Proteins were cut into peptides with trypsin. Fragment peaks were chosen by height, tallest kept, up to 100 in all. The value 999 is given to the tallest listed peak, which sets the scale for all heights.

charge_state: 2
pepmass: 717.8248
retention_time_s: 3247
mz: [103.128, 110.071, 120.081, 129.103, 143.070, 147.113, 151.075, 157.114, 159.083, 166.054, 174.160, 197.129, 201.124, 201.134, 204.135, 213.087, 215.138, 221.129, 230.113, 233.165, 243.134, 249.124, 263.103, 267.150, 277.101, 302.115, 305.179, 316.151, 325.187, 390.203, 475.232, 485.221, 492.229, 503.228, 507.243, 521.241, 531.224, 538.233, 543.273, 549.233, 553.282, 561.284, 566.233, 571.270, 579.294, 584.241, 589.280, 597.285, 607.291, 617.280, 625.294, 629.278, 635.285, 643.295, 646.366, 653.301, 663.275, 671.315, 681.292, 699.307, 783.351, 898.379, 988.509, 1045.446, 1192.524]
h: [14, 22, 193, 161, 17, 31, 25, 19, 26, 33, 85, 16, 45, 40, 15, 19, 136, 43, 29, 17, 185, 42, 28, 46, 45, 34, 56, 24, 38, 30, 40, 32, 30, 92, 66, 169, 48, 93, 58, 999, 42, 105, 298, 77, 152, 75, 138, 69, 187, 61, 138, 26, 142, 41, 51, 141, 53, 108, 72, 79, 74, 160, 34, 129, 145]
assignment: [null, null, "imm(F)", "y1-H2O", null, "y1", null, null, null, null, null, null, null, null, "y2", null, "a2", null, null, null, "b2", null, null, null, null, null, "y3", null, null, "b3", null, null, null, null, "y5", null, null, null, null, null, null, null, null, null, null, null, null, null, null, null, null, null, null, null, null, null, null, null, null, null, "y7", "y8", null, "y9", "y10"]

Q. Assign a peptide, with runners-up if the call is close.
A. IEFFDFESDTGK (almost certain, 99%)